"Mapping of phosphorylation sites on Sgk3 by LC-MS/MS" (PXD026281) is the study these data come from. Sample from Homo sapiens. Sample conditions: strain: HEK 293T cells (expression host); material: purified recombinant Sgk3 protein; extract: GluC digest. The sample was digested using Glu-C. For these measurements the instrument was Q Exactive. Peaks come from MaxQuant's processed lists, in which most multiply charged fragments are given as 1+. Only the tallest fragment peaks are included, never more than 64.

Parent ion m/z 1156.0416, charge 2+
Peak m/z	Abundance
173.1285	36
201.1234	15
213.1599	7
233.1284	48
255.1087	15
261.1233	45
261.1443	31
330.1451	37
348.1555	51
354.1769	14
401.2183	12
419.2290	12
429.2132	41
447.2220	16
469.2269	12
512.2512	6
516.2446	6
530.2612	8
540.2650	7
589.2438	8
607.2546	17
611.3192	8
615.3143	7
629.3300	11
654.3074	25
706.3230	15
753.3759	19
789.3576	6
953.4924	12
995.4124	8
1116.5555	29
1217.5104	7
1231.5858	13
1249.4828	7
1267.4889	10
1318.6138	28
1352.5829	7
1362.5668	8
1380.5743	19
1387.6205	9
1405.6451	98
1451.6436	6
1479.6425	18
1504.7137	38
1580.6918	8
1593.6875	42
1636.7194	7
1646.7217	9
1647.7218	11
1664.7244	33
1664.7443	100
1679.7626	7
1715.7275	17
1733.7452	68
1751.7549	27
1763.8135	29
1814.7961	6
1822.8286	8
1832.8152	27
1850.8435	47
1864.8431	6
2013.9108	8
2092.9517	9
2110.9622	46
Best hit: TVPYSVC(+57.02)VSSDYSIVNASVLE and a sodium ion in place of a proton (+21.982 Da), position not fixed by the fragments
Est. probability: 0.90
Other possibilities: n/a
Organism: Homo sapiens | Precursor neutral mass: 2310.069 Da
Annotated peaks: {"y2": 261.14, "y11": 1231.59, "y12": 1318.61, "y13": 1405.65, "y14": 1504.71, "y15": 1664.74, "y16": 1763.81, "y17": 1850.84, "y18": 2013.91, "y19": 2110.96, "b2": 201.12, "b11": 1217.51, "b12": 1380.57, "b14": 1580.69, "b15": 1679.76, "b17": 1864.84, "y15-H2O": 1646.72, "y15-NH3": 1647.72, "y19-H2O": 2092.95, "b5-H2O": 530.26, "b6-H2O": 629.33, "b7-H2O": 789.36, "b12-H2O": 1362.57, "a2": 173.13, "a12": 1352.58, "int(IV)": 213.16, "int(PY-CO)": 233.13, "int(PY)": 261.12, "int(PYS-H2O)": 330.15, "int(PYS)": 348.16, "int(VPYS)": 447.22, "int(PYSVC(+57.02))": 607.25, "int(PYSVC(+57.02)V)": 706.32}